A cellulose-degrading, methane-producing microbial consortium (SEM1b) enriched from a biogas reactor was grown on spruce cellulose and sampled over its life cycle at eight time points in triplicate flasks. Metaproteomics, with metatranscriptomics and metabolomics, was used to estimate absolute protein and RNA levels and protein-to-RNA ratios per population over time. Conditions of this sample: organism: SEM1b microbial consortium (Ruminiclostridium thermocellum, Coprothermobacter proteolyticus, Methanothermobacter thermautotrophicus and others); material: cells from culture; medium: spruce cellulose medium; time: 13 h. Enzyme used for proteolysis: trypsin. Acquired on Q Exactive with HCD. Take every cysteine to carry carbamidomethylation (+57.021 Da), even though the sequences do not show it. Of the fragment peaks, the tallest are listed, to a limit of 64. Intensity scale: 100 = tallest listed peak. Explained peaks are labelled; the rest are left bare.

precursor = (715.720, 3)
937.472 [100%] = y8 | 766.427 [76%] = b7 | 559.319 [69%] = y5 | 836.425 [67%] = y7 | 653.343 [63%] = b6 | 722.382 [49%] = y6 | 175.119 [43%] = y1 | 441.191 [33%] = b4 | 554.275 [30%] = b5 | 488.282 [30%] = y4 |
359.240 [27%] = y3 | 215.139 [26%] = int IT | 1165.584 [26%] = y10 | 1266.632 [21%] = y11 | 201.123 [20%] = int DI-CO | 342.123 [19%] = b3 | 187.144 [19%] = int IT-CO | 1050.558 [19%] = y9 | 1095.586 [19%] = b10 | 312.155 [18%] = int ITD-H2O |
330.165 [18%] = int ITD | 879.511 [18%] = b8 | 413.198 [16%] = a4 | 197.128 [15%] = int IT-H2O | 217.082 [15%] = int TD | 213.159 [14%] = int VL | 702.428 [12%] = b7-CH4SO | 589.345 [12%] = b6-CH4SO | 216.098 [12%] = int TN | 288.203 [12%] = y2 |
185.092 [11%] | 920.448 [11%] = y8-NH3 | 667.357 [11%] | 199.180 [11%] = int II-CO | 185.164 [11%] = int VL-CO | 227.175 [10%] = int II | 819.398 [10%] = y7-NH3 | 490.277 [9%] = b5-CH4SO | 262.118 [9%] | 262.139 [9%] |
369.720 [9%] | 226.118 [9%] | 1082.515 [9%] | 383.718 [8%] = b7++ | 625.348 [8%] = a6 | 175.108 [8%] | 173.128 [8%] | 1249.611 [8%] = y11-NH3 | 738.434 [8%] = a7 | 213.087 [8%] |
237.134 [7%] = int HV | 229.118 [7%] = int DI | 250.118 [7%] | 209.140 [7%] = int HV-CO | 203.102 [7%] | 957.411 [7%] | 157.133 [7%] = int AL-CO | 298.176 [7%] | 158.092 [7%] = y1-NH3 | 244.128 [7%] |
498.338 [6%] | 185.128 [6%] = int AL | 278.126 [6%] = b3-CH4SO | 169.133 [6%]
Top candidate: GM[Oxidation]HVLVIITDITNYAEALR, probability 99%
Modifications: oxidation on M2; Chemical formula: C95H157N25O29S; Calculated mass: 2144.1300 Da; Matched intensity: 88%; Backbone bonds with an ion: 16 of 18; Source protein: V-type ATP synthase beta chain (atpB, A3DHP1); Location: 240-258; Protein's organism: Acetivibrio thermocellus; Measured neutral mass: 2144.138 Da